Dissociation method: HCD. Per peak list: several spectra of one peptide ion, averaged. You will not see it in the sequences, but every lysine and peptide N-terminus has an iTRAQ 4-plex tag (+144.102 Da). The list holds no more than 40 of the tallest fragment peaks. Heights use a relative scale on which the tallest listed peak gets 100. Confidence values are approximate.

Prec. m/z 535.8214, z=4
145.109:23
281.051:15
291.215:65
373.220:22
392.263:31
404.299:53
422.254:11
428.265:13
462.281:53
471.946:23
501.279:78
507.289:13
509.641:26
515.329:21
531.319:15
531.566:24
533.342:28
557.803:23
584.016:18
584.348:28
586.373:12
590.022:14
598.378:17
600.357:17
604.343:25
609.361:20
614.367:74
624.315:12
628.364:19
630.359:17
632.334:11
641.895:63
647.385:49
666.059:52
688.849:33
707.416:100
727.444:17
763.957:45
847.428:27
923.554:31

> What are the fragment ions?
923.55 [y8+] | 462.28 [y8++] | 598.38 [y9++ +K] | 641.90 [y10++ +S] | 428.27 [y10+++] | 707.42 [y11++ +M] | 471.95 [y11+++] | 763.96 [y12++ +I] | 509.64 [y12+++] | 590.02 [y14+++ +QI] | 628.36 [y15+++ +D] | 373.22 [b2+ +ID] | 501.28 [b3+ +Q] | 614.37 [b4+ +I] | 727.44 [b5+ +I] | 609.36 [b8++ +MSK] | 600.36 [b8-H2O++] | 586.37 [a4+] | 531.32 [precursor-H2O++++] | 531.57 [precursor-NH3++++] | 145.11 [cleaved tag]

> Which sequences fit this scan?
IDQIIMSKPAGGPKPR
Estimated confidence: very high